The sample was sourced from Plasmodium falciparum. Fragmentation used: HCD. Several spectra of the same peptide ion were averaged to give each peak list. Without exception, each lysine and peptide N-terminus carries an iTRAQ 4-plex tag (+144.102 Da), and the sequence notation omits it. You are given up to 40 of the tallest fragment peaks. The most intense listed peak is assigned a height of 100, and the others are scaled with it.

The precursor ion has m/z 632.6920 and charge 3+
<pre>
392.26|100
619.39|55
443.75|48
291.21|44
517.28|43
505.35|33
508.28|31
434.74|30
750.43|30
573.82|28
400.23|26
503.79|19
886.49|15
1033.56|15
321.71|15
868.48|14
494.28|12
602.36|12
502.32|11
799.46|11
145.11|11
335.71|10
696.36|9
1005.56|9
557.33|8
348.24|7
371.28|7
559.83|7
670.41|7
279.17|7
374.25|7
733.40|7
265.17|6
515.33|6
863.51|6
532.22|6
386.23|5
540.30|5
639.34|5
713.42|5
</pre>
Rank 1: RQQLESFLMNITK
Conf.: 99%
Formula: C78[13C]6H142N22[15N]2O23S
Calculated monoisotopic mass: 1895.0542 Da
Order taken from the database: R1-Q3
Ions assigned:
<pre>
392.26|100 y2
619.39|55 y4
443.75|48 b6++
291.21|44 y1
517.28|43 b7++
505.35|33 y3
508.28|31 b7-H2O++
434.74|30 b6-H2O++
750.43|30 y5
573.82|28 b8++
400.23|26 b5++
503.79|19 ?
886.49|15 b6
1033.56|15 b7
321.71|15 ?
868.48|14 b6-H2O
494.28|12 ?
602.36|12 y4-NH3
502.32|11 ?
799.46|11 b5
145.11|11 cleaved tag
335.71|10 b4++
696.36|9 b10++
1005.56|9 a7
557.33|8 b3
348.24|7 ?
371.28|7 ?
559.83|7 ?
670.41|7 b4
279.17|7 b3++
374.25|7 y2-H2O
733.40|7 y5-NH3
265.17|6 ?
515.33|6 ?
863.51|6 y6
532.22|6 ?
386.23|5 ?
540.30|5 b3-NH3
639.34|5 b9++
713.42|5 ?
</pre>